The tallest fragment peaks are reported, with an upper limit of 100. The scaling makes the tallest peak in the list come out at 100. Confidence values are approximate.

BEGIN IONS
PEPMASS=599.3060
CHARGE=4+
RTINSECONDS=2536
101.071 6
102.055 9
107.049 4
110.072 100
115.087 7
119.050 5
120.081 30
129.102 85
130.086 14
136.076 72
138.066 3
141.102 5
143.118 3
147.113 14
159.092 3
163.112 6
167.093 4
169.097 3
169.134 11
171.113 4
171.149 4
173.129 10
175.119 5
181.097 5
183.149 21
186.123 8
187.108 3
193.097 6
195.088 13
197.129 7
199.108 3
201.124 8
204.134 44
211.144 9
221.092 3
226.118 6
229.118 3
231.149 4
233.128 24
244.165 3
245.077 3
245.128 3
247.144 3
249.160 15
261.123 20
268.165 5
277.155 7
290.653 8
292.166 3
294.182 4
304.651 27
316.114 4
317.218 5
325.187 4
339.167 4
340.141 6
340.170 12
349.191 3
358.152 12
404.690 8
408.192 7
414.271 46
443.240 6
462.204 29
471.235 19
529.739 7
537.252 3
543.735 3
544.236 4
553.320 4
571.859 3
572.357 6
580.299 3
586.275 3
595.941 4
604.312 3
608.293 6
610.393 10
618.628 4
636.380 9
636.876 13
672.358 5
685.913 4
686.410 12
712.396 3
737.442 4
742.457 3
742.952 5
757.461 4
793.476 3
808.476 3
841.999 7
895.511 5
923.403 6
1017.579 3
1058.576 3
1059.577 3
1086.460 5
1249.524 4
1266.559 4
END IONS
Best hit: HGYLHAEDYYKPYFPVPIGK [99%]
Elemental formula: C117H160N26O29
Matched intensity: 75%
Backbone bonds with an ion: 16 of 19
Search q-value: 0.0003
From protein: Complement factor H (CFH, F7E3H8)
Precursor neutral mass: 2393.195 Da
Stretches of unproven order: H1-G2, P12-Y13, P15-V16
Identified fragments:
147.113  y1
204.134  y2
317.218  y3
414.271  y4
610.393  y6
757.461  y7
1017.579  y9
195.088  b2
358.152  b3
471.235  b4
608.293  b5
304.651  b5^2+
340.170  b6^2+
404.690  b7^2+
923.403  b8
462.204  b8^2+
1086.460  b9
543.735  b9^2+
1249.524  b10
129.102  y1-H2O
130.086  y1-NH3
186.123  y2-H2O
187.108  y2-NH3
340.141  b3-H2O
167.093  a2
443.240  a4
580.299  a5
143.118  int. IG-CO
169.134  int. PV-CO
171.113  int. IG
183.149  int. PI-CO
193.097  int. GY-CO
197.129  int. PV
211.144  int. PI
221.092  int. GY
233.128  int. PY-CO
245.077  int. ED
245.128  int. FP
261.123  int. PY
268.165  int. PIG
292.166  int. YK
294.182  int. PVP
316.114  int. AED
408.192  int. PYF
604.312  int. PYFPV
102.055  E immonium
110.072  H immonium
120.081  F immonium
136.076  Y immonium
544.236  b9^2+ isotope
Likely co-fragmented peptide: LYLGYEYSAAIQHLR/3 at m/z 599.65, with y1 175.119, b2 277.155, y4 553.320, y6 737.442, y7 808.476, y8 895.511, y9 1058.576

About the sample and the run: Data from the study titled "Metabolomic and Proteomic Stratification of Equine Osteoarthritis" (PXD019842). Sample species: Equus caballus. Sample details: material: synovial fluid; extract: native (no depletion). Protease used: trypsin. Recorded on Q Exactive.